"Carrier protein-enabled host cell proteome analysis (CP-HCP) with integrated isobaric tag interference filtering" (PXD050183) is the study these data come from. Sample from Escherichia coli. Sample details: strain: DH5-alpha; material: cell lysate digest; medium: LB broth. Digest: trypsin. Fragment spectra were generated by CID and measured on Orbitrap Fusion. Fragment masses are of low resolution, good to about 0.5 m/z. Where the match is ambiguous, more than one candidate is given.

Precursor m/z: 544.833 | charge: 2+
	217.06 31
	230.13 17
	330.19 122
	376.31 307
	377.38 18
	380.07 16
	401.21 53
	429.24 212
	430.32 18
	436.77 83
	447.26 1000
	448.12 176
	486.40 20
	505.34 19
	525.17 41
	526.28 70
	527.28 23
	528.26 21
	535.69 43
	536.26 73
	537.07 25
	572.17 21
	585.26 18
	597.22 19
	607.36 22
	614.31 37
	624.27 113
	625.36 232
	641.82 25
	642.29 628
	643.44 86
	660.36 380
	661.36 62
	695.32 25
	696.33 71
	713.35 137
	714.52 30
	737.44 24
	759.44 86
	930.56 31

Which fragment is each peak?
217.06 -> b2+, 330.19 -> b3+, 376.31 -> y1+, 377.38 -> y1+ M+1, 401.21 -> a4+, 429.24 -> b4+, 436.77 -> y6++, 447.26 -> y2+, 448.12 -> y2+ M+1, 525.17 -> b5-H2O+, 526.28 -> b5-NH3+, 527.28 -> b5-NH3+ M+1, 614.31 -> a6+, 624.27 -> b6-H2O+, 625.36 -> b6-NH3+, 642.29 -> b6+, 643.44 -> b6+ M+1, 660.36 -> y4+, 661.36 -> y4+ M+1, 695.32 -> b7-H2O+, 696.33 -> b7-NH3+, 713.35 -> b7+, 714.52 -> b7+ M+1, 759.44 -> y5+

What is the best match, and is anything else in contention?
* SELVNVAK[TMT6plex] (prob. 0.99)